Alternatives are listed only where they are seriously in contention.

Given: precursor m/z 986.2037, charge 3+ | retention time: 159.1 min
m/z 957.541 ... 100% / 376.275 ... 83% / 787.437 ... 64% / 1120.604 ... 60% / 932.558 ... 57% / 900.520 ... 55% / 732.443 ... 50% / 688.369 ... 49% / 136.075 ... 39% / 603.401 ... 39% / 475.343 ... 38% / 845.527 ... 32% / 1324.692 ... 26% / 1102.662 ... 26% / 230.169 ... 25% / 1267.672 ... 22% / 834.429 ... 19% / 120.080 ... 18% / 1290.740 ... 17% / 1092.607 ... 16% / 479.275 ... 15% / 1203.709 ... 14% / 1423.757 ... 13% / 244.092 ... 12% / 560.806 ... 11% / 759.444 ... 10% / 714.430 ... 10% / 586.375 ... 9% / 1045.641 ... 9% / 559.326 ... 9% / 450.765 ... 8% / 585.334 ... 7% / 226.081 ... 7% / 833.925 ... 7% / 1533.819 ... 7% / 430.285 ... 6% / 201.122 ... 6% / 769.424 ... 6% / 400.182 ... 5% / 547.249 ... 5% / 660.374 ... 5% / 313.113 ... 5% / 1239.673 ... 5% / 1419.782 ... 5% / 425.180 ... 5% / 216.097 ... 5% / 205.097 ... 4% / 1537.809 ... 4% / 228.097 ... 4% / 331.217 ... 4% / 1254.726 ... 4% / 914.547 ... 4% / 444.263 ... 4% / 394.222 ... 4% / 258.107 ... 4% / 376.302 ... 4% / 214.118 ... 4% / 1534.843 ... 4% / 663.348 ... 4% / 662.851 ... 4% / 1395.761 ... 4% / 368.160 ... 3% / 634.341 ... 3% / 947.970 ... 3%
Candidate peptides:
1. [+229.1629]-TVEEVLGYFGVNESTGLSLEQVK[+229.1629], 0.99
PTMs: a TMT 6/10/11-plex tag on the N-terminus and a TMT 6/10/11-plex tag on K23 | Formula: C127[13C]8H216N28[15N]2O43 | Precursor mass error: +1.6 ppm | Bond coverage: 22 of 22 | Protein match: Sarcoplasmic/endoplasmic reticulum calcium ATPase 2 (ATP2A2, Q00779) | Precursor neutral mass: 2955.589 Da | Residues the ladder does not order: none
Assignments:
F immonium	120.080
Y immonium	136.075
internal LS	201.122
internal FG	205.097
internal VN	214.118
internal NE-28	216.097
internal NE-18	226.081
whole tag	230.169
internal NE	244.092
internal EQ	258.107
b1	331.217
internal GYF	368.160
y1	376.275
internal GVNE	400.182
internal GYFG	425.180
b2	430.285
y2	475.343
b3	559.326
y3-17	586.375
y3	603.401
a4	660.374
b4	688.369
y4-18	714.430
y4	732.443
a5	759.444
b5-18	769.424
b5	787.437
y5	845.527
b6	900.520
y6-18	914.547
y6	932.558
b7	957.541
y7	1045.641
a8	1092.607
y8	1102.662
b8	1120.604
y9	1203.709
a9	1239.673
b9	1267.672
y10	1290.740
b10	1324.692
a11	1395.761
y11	1419.782
b11	1423.757
y12	1533.819
b12	1537.809

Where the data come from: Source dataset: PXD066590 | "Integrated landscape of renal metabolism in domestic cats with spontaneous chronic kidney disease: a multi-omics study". The sample was sourced from Felis catus. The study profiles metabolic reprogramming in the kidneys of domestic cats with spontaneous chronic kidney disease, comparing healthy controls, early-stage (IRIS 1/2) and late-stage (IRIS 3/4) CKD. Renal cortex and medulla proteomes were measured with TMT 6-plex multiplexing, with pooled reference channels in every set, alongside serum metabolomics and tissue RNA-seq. The sample: material: kidney cortex. The enzyme used for digestion was trypsin. Instrument used: Orbitrap Fusion Lumos.